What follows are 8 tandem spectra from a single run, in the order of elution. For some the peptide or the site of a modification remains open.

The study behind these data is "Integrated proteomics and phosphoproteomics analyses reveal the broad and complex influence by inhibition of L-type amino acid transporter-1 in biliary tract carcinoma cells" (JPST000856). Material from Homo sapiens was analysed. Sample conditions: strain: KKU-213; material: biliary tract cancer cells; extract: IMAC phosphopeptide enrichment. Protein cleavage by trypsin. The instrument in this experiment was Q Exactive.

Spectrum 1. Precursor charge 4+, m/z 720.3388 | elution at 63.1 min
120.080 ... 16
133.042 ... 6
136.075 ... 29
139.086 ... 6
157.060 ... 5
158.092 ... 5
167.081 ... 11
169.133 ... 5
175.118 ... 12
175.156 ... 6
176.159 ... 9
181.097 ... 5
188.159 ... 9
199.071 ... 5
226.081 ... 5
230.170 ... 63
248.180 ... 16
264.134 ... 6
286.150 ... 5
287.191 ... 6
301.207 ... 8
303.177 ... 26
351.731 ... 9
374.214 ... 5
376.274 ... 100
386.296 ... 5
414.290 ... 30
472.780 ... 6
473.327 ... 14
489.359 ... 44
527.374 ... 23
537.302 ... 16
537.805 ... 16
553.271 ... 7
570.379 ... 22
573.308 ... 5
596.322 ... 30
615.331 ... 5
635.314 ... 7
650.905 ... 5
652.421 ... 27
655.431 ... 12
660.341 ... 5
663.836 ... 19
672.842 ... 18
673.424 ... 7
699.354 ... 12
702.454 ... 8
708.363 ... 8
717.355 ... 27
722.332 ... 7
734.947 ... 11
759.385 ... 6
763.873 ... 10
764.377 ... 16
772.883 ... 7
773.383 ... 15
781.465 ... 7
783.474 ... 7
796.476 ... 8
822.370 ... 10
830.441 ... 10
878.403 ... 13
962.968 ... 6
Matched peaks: 376.274 [y1], 489.359 [y2], 652.421 [y3], 781.465 [y4], 702.454 [b2], 351.731 [b2(2+)], 472.780 [b4(2+)], 537.302 [b5(2+)], 615.331 [b7-98(2+)], 672.842 [b8-98(2+)], 708.363 [b9-98(2+)], 772.883 [b10-98(2+)], 136.075 [immonium Y], 230.170 [intact tag], 537.805 [b5(2+) isotope], 773.383 [b10-98(2+) isotope]
Leading candidate: [TMT6plex]-K[TMT6plex]DNQESS[Phospho]DAELS[Phospho]SSEYIK[TMT6plex] with an M+1 precursor
Confidence in the match: very weak
Other contenders: [TMT6plex]-K[TMT6plex]DNQESS[Phospho]DAELSS[Phospho]SEYIK[TMT6plex] with an M+1 precursor (very weak); [TMT6plex]-K[TMT6plex]DNQESS[Phospho]DAELSSS[Phospho]EYIK[TMT6plex] with an M+1 precursor (very weak); [TMT6plex]-K[TMT6plex]DNQES[Phospho]SDAELS[Phospho]SSEYIK[TMT6plex] with an M+1 precursor (very weak)
The peaks do not settle the modification site.

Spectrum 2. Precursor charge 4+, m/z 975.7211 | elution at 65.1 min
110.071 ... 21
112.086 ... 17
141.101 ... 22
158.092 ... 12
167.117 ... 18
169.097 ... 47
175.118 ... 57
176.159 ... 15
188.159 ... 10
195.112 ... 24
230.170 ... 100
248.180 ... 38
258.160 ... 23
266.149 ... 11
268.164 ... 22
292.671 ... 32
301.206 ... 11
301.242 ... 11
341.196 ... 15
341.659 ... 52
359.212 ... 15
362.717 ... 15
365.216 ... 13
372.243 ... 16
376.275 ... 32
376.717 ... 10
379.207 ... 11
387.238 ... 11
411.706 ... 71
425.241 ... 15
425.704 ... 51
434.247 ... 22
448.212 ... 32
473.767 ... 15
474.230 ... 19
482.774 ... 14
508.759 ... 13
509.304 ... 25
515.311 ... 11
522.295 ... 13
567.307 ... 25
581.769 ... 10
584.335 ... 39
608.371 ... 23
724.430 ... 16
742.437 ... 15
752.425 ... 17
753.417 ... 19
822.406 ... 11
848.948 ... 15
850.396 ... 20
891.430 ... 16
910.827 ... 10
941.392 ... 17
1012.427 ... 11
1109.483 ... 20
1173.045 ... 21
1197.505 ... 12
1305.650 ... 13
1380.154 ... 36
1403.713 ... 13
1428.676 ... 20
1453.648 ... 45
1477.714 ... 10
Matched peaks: 175.118 [y1], 448.212 [y4], 941.392 [y9], 1012.427 [y10], 1109.483 [y11], 1453.648 [y15], 359.212 [b1], 515.311 [b2], 258.160 [b2(2+)], 341.659 [b3(2+)], 850.396 [b5], 425.704 [b5(2+)], 474.230 [b6(2+)], 158.092 [y1-17], 584.335 [b3-98], 292.671 [b3-98(2+)], 341.196 [b4-98(2+)], 752.425 [b5-98], 376.717 [b5-98(2+)], 425.241 [b6-98(2+)], 473.767 [b7-98(2+)], 522.295 [b8-98(2+)], 822.406 [a5], 266.149 [int. PAP], 268.164 [int. PAV], 365.216 [int. PPAV], 112.086 [immonium R-17], 230.170 [intact tag]
Leading candidate: [TMT6plex]-ERS[Phospho]PAPPPPAVFPAARPEPGDGLSSPAGGSYETGDR with an M+1 precursor
Confidence in the match: strong
Explained intensity: 50%

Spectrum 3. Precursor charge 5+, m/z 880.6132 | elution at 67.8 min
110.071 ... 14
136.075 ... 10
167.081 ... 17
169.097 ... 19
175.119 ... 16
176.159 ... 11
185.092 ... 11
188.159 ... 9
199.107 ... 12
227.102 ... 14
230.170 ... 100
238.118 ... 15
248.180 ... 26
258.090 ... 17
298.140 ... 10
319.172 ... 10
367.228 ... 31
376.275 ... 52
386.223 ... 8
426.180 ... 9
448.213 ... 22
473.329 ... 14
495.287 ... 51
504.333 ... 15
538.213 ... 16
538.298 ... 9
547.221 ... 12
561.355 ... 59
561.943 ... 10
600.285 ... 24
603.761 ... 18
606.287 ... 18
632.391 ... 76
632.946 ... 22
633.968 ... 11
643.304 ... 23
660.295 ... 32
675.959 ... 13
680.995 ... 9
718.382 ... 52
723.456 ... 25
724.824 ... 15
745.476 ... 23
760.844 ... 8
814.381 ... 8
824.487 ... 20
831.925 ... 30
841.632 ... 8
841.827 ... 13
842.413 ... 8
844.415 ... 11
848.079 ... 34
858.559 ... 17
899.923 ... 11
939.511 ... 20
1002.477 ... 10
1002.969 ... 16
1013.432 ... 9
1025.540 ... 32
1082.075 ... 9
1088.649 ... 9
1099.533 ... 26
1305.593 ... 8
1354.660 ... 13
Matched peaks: 175.119 [y1], 319.172 [y3], 448.213 [y4], 660.295 [y6], 844.415 [y8], 1002.477 [y10], 1099.533 [y11], 1354.660 [y14], 547.221 [b7(2+)], 603.761 [b8(2+)], 724.824 [b10(2+)], 386.223 [b2-98], 643.304 [b4-98], 538.213 [b7-18(2+)], 110.071 [immonium H], 230.170 [intact tag]
Leading candidate: [TMT6plex]-SS[Phospho]PC[Carbamidomethyl]HSQLLEAQTPEASQASPC[Carbamidomethyl]PAVTPSAPSAALPDEGSR with an M+1 precursor
Confidence in the match: moderate
Other contenders: [TMT6plex]-S[Phospho]SPC[Carbamidomethyl]HSQLLEAQTPEASQASPC[Carbamidomethyl]PAVTPSAPSAALPDEGSR with an M+1 precursor (very weak)
The peaks do not settle the modification site.

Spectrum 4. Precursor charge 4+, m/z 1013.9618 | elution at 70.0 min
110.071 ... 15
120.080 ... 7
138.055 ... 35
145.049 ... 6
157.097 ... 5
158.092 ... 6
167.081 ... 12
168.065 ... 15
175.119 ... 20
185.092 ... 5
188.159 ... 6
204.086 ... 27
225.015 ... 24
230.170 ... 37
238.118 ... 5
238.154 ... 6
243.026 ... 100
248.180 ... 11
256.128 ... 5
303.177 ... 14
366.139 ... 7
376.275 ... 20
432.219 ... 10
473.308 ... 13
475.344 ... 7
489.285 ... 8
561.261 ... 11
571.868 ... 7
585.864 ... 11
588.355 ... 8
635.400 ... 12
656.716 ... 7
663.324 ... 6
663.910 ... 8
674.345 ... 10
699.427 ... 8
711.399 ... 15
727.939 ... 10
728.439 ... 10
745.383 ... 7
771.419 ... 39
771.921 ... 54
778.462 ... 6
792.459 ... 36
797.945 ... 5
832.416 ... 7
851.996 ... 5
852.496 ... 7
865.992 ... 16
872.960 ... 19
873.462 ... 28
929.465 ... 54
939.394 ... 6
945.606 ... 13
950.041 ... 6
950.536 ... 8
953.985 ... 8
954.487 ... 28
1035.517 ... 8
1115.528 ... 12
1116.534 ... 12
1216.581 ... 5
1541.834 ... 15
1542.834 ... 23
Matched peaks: 175.119 [y1], 303.177 [y2], 432.219 [y3], 561.261 [y4], 674.345 [y5], 745.383 [y6], 832.416 [y7], 929.465 [y8], 1115.528 [y10], 1216.581 [y11], 489.285 [b3], 588.355 [b4], 945.606 [b5], 473.308 [b5(2+)], 585.864 [b8(2+)], 635.400 [b9(2+)], 663.910 [b10(2+)], 699.427 [b11(2+)], 727.939 [b12(2+)], 792.459 [b13(2+)], 865.992 [b14(2+)], 158.092 [y1-17], 950.041 [b16-98(2+)], 238.118 [int. PSA-18], 256.128 [int. PSA], 120.080 [immonium F], 230.170 [intact tag], 728.439 [b12(2+) isotope], 950.536 [b16-98(2+) isotope], 1116.534 [y10 isotope]
Leading candidate: [TMT6plex]-SATVK[TMT6plex]PGAVGAGEFVS[Phospho]PC[Carbamidomethyl]ES[Phospho]GDNTGEPSALEEQR with an M+1 precursor
Confidence in the match: moderate
Other contenders: [TMT6plex]-SATVK[TMT6plex]PGAVGAGEFVS[Phospho]PC[Carbamidomethyl]ES[Phospho]GDN[Deamidated]TGEPSALEEQR (very weak)
The 1 Da shift has two readings: isotope or deamidation.

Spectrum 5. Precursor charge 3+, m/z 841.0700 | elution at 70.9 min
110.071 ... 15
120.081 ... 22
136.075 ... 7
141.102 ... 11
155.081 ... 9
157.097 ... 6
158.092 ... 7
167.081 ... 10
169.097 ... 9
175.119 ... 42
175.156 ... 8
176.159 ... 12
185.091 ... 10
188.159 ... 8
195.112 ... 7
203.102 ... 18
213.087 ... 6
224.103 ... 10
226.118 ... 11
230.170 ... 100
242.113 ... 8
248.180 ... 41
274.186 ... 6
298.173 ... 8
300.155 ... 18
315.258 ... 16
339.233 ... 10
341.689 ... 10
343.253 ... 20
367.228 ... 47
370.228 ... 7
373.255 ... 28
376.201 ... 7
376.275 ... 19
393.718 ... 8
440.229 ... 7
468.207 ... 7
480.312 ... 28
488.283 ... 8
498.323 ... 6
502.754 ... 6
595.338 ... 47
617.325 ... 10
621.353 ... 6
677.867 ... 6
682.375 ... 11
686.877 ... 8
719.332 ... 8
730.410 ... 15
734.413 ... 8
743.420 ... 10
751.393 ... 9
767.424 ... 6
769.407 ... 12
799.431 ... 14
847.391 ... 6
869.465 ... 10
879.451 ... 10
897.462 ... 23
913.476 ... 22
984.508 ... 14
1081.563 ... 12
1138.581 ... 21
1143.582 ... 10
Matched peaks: 175.119 [y1], 274.186 [y2], 373.255 [y3], 488.283 [y4], 617.325 [y5], 730.410 [y6], 367.228 [b1], 480.312 [b2], 595.338 [b3], 298.173 [b3(2+)], 682.375 [b4], 341.689 [b4(2+)], 769.407 [b5], 897.462 [b6], 158.092 [y1-17], 799.431 [y7-18], 913.476 [y8-18], 984.508 [y9-18], 1081.563 [y10-18], 1138.581 [y11-18], 751.393 [b5-18], 376.201 [b5-18(2+)], 879.451 [b6-18], 440.229 [b6-18(2+)], 339.233 [a1], 869.465 [a6], 141.102 [int. PA-28], 155.081 [int. GP], 169.097 [int. PA], 226.118 [int. QP], 110.071 [immonium H], 120.081 [immonium F], 230.170 [intact tag]
Leading candidate: [TMT6plex]-HLN[Deamidated]SSQPS[Phospho]GFGPANSLEDVVR
Confidence in the match: strong
Explained intensity: 65%

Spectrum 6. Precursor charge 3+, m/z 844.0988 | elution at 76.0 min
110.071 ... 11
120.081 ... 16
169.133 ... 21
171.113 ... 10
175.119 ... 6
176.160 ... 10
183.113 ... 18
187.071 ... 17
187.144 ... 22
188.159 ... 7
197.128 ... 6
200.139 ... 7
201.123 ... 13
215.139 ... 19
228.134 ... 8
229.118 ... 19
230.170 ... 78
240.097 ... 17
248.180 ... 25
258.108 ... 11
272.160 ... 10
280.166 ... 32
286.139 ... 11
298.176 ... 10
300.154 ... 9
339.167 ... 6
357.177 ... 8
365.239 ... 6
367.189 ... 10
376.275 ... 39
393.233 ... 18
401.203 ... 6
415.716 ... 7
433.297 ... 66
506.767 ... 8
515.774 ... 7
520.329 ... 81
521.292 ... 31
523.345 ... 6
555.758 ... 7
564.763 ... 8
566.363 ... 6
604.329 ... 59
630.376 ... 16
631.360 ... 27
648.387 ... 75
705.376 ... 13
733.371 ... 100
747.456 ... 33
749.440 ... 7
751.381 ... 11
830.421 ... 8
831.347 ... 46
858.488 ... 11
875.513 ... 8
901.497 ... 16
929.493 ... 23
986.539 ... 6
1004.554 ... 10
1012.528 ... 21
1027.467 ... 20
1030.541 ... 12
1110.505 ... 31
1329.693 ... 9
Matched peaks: 376.275 [y1], 433.297 [y2], 520.329 [y3], 648.387 [y4], 747.456 [y5], 875.513 [y6], 1004.554 [y7], 393.233 [b1], 521.292 [b2], 751.381 [b4], 630.376 [y4-18], 631.360 [y4-17], 858.488 [y6-17], 986.539 [y7-18], 604.329 [b3-18], 733.371 [b4-18], 830.421 [b5-18], 929.493 [b6-18], 1030.541 [b7-98], 1110.505 [b7-18], 1329.693 [b10-98], 365.239 [a1], 169.133 [int. PV-28], 171.113 [int. LG], 187.071 [int. GE], 197.128 [int. PV], 200.139 [int. QV-28], 201.123 [int. EV-28], 228.134 [int. QV], 229.118 [int. EV], 240.097 [int. EQ-18], 258.108 [int. EQ], 286.139 [int. GEV], 300.154 [int. LGE], 339.167 [int. VEQ-18], 357.177 [int. VEQ], 230.170 [intact tag]
Leading candidate: [TMT6plex]-YQTQ[Deamidated]PVT[Phospho]LGEVEQVQSGK[TMT6plex]
Confidence in the match: strong
Explained intensity: 71%

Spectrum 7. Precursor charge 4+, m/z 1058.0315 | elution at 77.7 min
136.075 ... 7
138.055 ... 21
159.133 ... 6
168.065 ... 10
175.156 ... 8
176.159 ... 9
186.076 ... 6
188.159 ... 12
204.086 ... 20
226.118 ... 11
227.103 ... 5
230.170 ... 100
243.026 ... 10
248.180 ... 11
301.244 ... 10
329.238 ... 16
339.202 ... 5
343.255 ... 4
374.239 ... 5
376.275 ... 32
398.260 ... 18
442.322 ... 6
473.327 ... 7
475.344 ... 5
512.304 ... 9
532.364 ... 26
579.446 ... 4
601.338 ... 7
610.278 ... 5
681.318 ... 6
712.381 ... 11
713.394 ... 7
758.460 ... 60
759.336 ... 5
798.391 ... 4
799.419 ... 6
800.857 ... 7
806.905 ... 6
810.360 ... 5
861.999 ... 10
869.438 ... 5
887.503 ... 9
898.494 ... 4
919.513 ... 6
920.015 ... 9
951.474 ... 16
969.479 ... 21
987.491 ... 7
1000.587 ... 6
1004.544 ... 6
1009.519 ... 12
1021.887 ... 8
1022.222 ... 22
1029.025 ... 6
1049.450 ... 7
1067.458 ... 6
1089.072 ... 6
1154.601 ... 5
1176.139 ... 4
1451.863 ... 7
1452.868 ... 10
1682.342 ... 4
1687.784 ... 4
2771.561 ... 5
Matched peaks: 376.275 [y1], 475.344 [y2], 532.364 [y3], 758.460 [y5], 887.503 [y6], 1000.587 [y7], 1451.863 [y11], 861.999 [y13(2+)], 919.513 [y14(2+)], 1176.139 [y19(2+)], 1021.887 [y23(3+)], 329.238 [b1], 610.278 [b3], 681.318 [b4], 810.360 [b5], 398.260 [b2-98], 512.304 [b3-98], 712.381 [b5-98], 799.419 [b6-98], 1067.458 [b8-98], 301.244 [a1], 339.202 [int. PQI], 230.170 [intact tag], 920.015 [y14(2+) isotope], 1022.222 [y23(3+) isotope], 1452.868 [y11 isotope]
Leading candidate: [TMT6plex]-VS[Phospho]NAESST[Phospho]PK[TMT6plex]EEPSSIEDRDPQILLEPEGVK[TMT6plex] with an M+1 precursor
Confidence in the match: weak
Other contenders: [TMT6plex]-VS[Phospho]NAESS[Phospho]TPK[TMT6plex]EEPSSIEDRDPQILLEPEGVK[TMT6plex] with an M+1 precursor (very weak); [TMT6plex]-VS[Phospho]NAESSTPK[TMT6plex]EEPS[Phospho]SIEDRDPQILLEPEGVK[TMT6plex] with an M+1 precursor (very weak); [TMT6plex]-VS[Phospho]NAESSTPK[TMT6plex]EEPSS[Phospho]IEDRDPQILLEPEGVK[TMT6plex] with an M+1 precursor (very weak)
The peaks do not settle the modification site.

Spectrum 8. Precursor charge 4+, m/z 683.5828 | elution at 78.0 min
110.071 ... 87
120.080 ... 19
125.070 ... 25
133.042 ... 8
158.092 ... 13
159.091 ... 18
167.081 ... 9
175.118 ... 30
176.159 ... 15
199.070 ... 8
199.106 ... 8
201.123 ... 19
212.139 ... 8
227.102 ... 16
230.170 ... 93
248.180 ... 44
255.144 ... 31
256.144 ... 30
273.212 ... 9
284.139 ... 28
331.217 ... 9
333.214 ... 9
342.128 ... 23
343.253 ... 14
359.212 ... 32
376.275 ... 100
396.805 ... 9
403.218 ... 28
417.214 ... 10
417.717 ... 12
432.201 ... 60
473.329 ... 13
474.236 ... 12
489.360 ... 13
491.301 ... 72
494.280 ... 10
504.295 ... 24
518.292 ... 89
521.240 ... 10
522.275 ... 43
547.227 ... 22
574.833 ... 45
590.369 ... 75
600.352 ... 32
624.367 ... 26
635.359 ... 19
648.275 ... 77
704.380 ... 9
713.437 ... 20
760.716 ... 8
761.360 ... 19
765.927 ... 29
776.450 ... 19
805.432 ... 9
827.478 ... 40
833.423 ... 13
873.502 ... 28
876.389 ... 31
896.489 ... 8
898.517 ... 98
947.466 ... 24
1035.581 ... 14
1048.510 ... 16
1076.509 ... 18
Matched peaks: 175.118 [y1], 432.201 [y3], 547.227 [y4], 648.275 [y5], 761.360 [y6], 876.389 [y7], 343.253 [b1], 600.352 [b3], 713.437 [b4], 827.478 [b5], 898.517 [b6], 1035.581 [b7], 518.292 [b7(2+)], 574.833 [b8(2+)], 624.367 [b9(2+)], 158.092 [y1-17], 255.144 [y2-17], 765.927 [b12-98(2+)], 199.106 [int. PE-28], 227.102 [int. PE], 342.128 [int. DPE], 110.071 [immonium H], 133.042 [immonium C(cam)], 230.170 [intact tag]
Leading candidate: [TMT6plex]-LQELNAHIVVS[Phospho]DPEDITDC[Carbamidomethyl]PR with an M+1 precursor
Confidence in the match: very strong
Explained intensity: 51%